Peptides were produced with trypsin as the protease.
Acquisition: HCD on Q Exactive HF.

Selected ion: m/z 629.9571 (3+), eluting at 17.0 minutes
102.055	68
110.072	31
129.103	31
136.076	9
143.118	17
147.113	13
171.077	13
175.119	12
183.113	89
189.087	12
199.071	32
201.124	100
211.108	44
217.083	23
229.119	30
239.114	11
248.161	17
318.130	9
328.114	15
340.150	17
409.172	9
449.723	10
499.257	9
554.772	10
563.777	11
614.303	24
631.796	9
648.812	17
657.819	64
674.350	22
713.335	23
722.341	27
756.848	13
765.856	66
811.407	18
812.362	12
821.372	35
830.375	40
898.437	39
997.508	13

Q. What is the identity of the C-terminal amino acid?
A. Residue: lysine (K).

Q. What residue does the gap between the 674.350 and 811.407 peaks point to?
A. The peaks are 137.057 apart, matching histidine (H) with residue mass 137.059.

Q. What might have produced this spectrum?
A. EVESESTEVSHSTTHTK
Confidence: 99%
Other candidates: none in contention

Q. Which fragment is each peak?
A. 201.124 [a2] | 102.055 [a1] | 765.856 [y14(2+)] | 657.819 [y12(2+)] | 211.108 [b2-H2O] | 830.375 [y15(2+)] | 898.437 [y8] | 821.372 [y15-H2O(2+)] | 199.071 [int(ES-H2O)] | 129.103 [y1-H2O] | 110.072 [imm H] | 229.119 [b2] | 722.341 [y13(2+)] | 614.303 [y11(2+)] | 217.083 [int(ES)] | 713.335 [y13-H2O(2+)] | 674.350 [y6] | 811.407 [y7] | 248.161 [y2] | 648.812 [y12-H2O(2+)] | 340.150 [b3-H2O] | 147.113 [y1] | 171.077 [int(ST-H2O)] | 756.848 [y14-H2O(2+)] | 997.508 [y9] | 189.087 [int(ST)] | 239.114 [int(TH)] | 563.777 [y10(2+)] | 554.772 [y10-H2O(2+)] | 449.723 [y8(2+)] | 318.130 [int(EST)] | 499.257 [y9(2+)]

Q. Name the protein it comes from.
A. Adhesion G protein-coupled receptor E4 (Adgre4, Q91ZE5), residues 613 to 629.

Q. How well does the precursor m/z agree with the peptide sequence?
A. By calculation the m/z is 629.9571, which means an error of 0.0 ppm.

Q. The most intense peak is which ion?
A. m/z 201.124 is labelled a2, which refers to the first 2 residues (EV), charge 1+, minus CO.